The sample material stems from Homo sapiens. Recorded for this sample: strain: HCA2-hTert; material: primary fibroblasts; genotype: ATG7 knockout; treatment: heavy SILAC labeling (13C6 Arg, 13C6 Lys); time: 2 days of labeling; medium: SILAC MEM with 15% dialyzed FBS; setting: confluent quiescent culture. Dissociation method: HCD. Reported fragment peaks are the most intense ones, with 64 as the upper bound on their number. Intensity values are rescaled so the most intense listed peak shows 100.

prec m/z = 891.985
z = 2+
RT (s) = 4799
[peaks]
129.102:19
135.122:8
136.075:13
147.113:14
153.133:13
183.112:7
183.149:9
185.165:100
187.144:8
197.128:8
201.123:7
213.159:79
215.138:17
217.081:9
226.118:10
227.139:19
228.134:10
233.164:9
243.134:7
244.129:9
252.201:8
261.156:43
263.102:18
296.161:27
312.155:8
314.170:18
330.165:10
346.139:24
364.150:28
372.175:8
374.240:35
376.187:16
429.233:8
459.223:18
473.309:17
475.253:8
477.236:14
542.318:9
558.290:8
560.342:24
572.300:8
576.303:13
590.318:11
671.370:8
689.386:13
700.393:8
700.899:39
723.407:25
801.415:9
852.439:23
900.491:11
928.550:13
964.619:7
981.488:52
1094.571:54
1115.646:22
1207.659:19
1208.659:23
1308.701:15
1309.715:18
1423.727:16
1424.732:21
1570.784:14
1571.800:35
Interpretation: VLFDTLLEEYSVLNK (prob. 0.99)
PTMs: none
Formula: C83H131N17O26
Theoretical neutral mass: 1781.9451 Da
Matched intensity: 72%
Bonds covered: 13 of 14
Protein match: CAAX prenyl protease 1 homolog (ZMPSTE24, O75844)
Location: 278-292
Protein's organism: Homo sapiens
Observed mass: 1781.955 Da
Annotation: y1-18 129.102 | imm. Y 136.075 | y1 147.113 | a2 185.165 | internal-TL-28 187.144 | internal-TL-18 197.128 | b2 213.159 | internal-TL 215.138 | internal-DT 217.081 | internal-LN 228.134 | internal-LE 243.134 | y2-17 244.129 | y2 261.156 | internal-FD 263.102 | internal-DTL-18 312.155 | internal-DTL 330.165 | internal-FDT-18 346.139 | internal-FDT 364.150 | internal-LEE 372.175 | y3 374.240 | internal-LFD 376.187 | y4 473.309 | b4 475.253 | internal-LFDT 477.236 | b5-18 558.290 | y5 560.342 | b5 576.303 | b6-18 671.370 | b6 689.386 | y6 723.407 | y7 852.439 | y8 981.488 | y9 1094.571 | y10 1207.659 | y10 iso1 1208.659 | y11 1308.701 | y11 iso1 1309.715 | y12 1423.727 | y12 iso1 1424.732 | y13 1570.784